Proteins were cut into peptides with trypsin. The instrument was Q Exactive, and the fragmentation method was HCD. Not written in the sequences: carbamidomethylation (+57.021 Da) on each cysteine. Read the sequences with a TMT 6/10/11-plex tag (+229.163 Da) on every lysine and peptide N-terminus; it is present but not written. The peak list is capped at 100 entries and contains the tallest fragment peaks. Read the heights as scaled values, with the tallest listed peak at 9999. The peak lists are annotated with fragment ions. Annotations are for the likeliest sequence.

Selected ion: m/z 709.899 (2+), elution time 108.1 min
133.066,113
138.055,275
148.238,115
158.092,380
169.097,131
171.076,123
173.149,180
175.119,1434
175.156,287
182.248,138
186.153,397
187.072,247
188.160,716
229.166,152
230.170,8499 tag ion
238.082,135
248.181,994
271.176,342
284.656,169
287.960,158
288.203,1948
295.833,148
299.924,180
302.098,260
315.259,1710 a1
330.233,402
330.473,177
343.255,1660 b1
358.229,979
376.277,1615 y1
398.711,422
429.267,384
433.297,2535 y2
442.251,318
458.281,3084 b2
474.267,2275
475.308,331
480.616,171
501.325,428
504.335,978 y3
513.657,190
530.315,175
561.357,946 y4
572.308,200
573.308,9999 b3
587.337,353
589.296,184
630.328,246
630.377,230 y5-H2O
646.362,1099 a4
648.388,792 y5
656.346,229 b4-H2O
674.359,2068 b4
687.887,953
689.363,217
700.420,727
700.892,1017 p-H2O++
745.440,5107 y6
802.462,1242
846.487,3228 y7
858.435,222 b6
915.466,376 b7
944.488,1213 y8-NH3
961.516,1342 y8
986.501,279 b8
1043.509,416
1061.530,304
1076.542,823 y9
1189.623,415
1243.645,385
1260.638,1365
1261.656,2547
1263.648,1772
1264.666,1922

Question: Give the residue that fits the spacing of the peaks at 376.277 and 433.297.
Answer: The gap amounts to 57.020; the matching residue is glycine (G) at residue mass 57.021.

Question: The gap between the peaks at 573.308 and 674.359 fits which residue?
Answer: A gap of 101.051 fits threonine (T), residue mass 101.048.

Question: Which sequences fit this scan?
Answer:
* LDDTPSGAGK - very strong, 99%

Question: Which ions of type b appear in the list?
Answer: b1, b2, b3, b4, b6, b7 and b8.

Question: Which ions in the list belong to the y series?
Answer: y1, y2, y3, y4, y5, y6, y7, y8 and y9.